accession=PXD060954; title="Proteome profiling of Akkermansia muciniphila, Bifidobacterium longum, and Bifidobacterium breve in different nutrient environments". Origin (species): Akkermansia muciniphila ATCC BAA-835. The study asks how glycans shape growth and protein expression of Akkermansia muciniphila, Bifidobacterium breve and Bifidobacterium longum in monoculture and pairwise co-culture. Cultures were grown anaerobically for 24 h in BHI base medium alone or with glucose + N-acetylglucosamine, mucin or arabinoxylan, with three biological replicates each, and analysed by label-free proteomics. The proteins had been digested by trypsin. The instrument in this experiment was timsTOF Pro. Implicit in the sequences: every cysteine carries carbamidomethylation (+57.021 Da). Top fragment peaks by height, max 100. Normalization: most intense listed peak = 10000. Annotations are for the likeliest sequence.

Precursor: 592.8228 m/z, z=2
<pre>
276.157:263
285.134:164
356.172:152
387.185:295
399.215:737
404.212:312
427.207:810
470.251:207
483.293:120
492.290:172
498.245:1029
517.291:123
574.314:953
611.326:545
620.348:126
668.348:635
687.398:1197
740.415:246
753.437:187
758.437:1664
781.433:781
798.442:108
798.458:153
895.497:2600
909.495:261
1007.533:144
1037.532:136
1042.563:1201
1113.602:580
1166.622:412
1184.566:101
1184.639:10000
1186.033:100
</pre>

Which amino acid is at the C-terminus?
Lysine [K].

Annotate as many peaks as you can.
1184.639 [parent+], 895.497 [y8+], 758.437 [y7+], 1042.563 [y9+], 687.398 [y6+], 498.245 [b5+], 574.314 [y5+], 427.207 [b4+], 781.433 [b8+], 399.215 [a4+], 668.348 [b7+], 1113.602 [y10+], 611.326 [b6+], 404.212 [y3+], 387.185 [y3-NH3+], 276.157 [y2+], 909.495 [b9+], 470.251 [a5+], 753.437 [a8+], 285.134 [int(FH)], 356.172 [int(AFH)], 517.291 [y4+]

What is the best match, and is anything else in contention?
AAFHALGLQEK
Confidence: 0.99
Other possibilities: n/a